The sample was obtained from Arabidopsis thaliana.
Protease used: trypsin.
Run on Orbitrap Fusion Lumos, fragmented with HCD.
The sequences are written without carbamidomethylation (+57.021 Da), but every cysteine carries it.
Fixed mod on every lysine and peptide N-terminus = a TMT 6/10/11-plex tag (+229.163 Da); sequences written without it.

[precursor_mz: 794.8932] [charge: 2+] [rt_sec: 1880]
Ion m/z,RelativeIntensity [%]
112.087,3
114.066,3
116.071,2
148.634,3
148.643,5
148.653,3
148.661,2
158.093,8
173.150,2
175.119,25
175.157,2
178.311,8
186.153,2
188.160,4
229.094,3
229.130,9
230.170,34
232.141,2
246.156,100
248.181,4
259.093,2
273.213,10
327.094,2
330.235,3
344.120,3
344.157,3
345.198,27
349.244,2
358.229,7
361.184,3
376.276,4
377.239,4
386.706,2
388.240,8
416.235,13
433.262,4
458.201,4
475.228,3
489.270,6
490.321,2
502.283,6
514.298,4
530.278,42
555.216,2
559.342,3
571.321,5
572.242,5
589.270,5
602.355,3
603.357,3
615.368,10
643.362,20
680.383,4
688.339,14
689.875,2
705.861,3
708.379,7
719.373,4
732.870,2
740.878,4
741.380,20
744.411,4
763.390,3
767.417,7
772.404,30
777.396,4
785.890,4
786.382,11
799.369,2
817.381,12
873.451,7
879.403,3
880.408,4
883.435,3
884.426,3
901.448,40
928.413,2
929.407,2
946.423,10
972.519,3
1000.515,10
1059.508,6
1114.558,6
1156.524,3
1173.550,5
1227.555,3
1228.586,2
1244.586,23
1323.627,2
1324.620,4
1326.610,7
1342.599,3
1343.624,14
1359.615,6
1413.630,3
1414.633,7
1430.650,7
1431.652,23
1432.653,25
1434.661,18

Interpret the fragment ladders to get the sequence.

Precursor m/z = 794.8932, charge = 2+, neutral mass = 1587.772 Da.

y series, reading in from the C-terminus, initial value water plus a proton (19.018):
y1 175.119: +156.101 = R
y2 246.156: +71.037 = A
y3 361.184: +115.028 = D
y4 475.228: +114.044 = N
y5 589.270: +114.042 = N
y6 688.339: +99.069 = V
y7 817.381: +129.042 = E
y8 946.423: +129.042 = E
y9 1059.508: +113.085 = L/I
y10 1173.550: +114.042 = N
y11 1244.586: +71.036 = A
Taking the last y ion from MH+ leaves 344.19 = D with the terminal +229.16

The b-ion series, read from the N-terminus, with a start of 1.007 (one proton):
b1 345.198: +344.191 = D with the terminal +229.16
b2 416.235: +71.037 = A
b3 530.278: +114.043 = N
b4 643.362: +113.084 = L/I
b5 772.404: +129.042 = E
b6 901.448: +129.044 = E
b7 1000.515: +99.067 = V
b8 1114.558: +114.043 = N
b10 1343.624: +229.066 = possibly D + N
Delta (MH+ - H2O - last b): 227.14 = possibly A + R, or L/I + N, or Q + V

DANIEEVNNDAR, calculated mass 1587.769 Da, is the peptide that was matched. The masses do not tell L from I, so that choice is not read from the ladders.

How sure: very strong, 99%
Assignments: Imm-R-NH3 at 112.09, y1-NH3 at 158.09, y1 at 175.12, NN internal at 229.09, y2-NH3 at 229.13, intact tag at 230.17, y2 at 246.16, EE internal at 259.09, NND internal at 344.12, y3-NH3 at 344.16, b1 at 345.20, y3 at 361.18, a2 at 388.24, b2 at 416.24, y4-NH3 at 458.20, y4 at 475.23, a3 at 502.28, b3 at 530.28, y5-NH3 at 572.24, y5 at 589.27, a4 at 615.37, b4 at 643.36, y6 at 688.34, a5 at 744.41, b5 at 772.40, precursor-H2O^2 at 785.89, precursor-NH3^2 at 786.38, y7-H2O at 799.37, y7 at 817.38, a6 at 873.45, b6-H2O at 883.44, b6-NH3 at 884.43, b6 at 901.45, y8-H2O at 928.41, y8 at 946.42, a7 at 972.52, b7 at 1000.52, y9 at 1059.51, b8 at 1114.56, y10-NH3 at 1156.52, y10 at 1173.55, y11-NH3 at 1227.56, y11 at 1244.59, b10-NH3 at 1326.61, b10 at 1343.62